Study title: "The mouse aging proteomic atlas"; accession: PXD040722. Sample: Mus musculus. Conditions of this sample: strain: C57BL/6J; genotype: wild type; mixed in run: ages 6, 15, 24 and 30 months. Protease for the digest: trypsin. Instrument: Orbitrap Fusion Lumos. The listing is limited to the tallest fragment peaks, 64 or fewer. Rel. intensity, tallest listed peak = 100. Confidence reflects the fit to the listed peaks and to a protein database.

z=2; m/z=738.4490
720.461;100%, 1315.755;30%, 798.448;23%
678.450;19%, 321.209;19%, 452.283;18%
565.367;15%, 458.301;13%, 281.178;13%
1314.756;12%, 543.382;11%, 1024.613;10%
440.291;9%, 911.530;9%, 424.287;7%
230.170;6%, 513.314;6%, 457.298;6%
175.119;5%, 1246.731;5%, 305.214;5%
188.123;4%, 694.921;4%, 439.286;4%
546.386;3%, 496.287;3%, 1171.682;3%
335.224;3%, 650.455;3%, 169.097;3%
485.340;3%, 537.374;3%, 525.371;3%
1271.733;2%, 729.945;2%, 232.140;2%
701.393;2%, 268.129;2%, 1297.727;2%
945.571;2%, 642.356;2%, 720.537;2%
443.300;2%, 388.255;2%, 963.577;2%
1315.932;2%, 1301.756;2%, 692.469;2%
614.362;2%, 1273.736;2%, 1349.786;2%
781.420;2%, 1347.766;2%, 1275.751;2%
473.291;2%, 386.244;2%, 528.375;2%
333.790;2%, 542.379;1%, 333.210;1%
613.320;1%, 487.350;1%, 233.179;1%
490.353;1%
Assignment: [TMTpro]-FLLPSTPALGR
Match confidence: 99%
Modifications: a TMTpro tag on the N-terminus
Chemical formula: C63[13C]7H115N15[15N]2O17
Matched intensity: 32%
Organism: Mus musculus
Precursor neutral mass: 1474.883 Da
Order not fixed by the main ion series: P7-L9
Peak annotations:
720.461;100% n/a, 1315.755;30% n/a, 798.448;23% y8
678.450;19% b3, 321.209;19% n/a, 452.283;18% b1
565.367;15% b2, 458.301;13% n/a, 281.178;13% n/a
1314.756;12% n/a, 543.382;11% n/a, 1024.613;10% y10
440.291;9% n/a, 911.530;9% y9, 424.287;7% a1
230.170;6% n/a, 513.314;6% y5, 457.298;6% n/a
175.119;5% y1, 1246.731;5% n/a, 305.214;5% tag ion
188.123;4% n/a, 694.921;4% n/a, 439.286;4% n/a
546.386;3% n/a, 496.287;3% y5-NH3, 1171.682;3% n/a
335.224;3% n/a, 650.455;3% a3, 169.097;3% n/a
485.340;3% n/a, 537.374;3% a2, 525.371;3% n/a
1271.733;2% n/a, 729.945;2% n/a, 232.140;2% y2
701.393;2% y7, 268.129;2% n/a, 1297.727;2% n/a
945.571;2% b6-H2O, 642.356;2% n/a, 720.537;2% n/a
443.300;2% n/a, 388.255;2% n/a, 963.577;2% b6
1315.932;2% n/a, 1301.756;2% n/a, 692.469;2% n/a
614.362;2% y6, 1273.736;2% n/a, 1349.786;2% n/a
781.420;2% y8-NH3, 1347.766;2% n/a, 1275.751;2% n/a
473.291;2% n/a, 386.244;2% n/a, 528.375;2% n/a
333.790;2% n/a, 542.379;1% n/a, 333.210;1% n/a
613.320;1% n/a, 487.350;1% n/a, 233.179;1% n/a
490.353;1% n/a